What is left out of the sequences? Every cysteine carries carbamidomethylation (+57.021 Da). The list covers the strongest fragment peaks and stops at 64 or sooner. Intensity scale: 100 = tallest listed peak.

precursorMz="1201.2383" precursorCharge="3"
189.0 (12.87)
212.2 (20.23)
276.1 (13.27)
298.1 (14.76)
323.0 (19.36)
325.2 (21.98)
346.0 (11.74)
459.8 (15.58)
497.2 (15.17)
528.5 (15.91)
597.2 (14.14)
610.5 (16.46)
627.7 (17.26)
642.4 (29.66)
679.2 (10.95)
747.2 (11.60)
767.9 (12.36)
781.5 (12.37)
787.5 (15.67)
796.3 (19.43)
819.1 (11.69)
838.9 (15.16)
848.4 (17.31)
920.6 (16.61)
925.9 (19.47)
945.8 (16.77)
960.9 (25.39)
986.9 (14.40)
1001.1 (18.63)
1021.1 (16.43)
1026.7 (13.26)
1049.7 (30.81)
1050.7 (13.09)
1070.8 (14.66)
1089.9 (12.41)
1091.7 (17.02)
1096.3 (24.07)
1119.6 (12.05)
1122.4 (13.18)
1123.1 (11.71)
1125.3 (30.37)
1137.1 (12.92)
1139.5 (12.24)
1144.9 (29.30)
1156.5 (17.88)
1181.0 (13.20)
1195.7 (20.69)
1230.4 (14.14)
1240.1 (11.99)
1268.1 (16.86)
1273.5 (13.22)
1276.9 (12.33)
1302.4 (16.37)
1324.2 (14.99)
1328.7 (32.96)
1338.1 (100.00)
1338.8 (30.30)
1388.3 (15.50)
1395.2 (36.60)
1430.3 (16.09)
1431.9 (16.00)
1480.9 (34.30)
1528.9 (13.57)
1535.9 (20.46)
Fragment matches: 189.0 -> b2, 497.2 -> y8^2, 642.4 -> b6, 679.2 -> y5, 796.3 -> b8-H2O, 1240.1 -> y23^2, 1276.9 -> b25^2, 1338.1 -> y25^2, 1430.3 -> y27^2, 1480.9 -> y28^2, 1535.9 -> y14
Match: MGEPNLTALPVSSYSATFTVSPEGDGSKVEWMGR[Deamidated]
Conf.: 0.30

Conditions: Biological source: Methylorubrum extorquens PA1. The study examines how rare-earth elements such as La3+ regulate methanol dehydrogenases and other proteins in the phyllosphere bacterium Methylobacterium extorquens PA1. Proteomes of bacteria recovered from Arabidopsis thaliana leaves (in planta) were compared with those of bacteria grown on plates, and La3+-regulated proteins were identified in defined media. Conditions of this sample: strain: PA1; material: bacterial cells. Enzyme: trypsin. Fragmentation by HCD; spectra measured on Orbitrap Fusion. Fragment masses are of low resolution, good to about 0.5 m/z.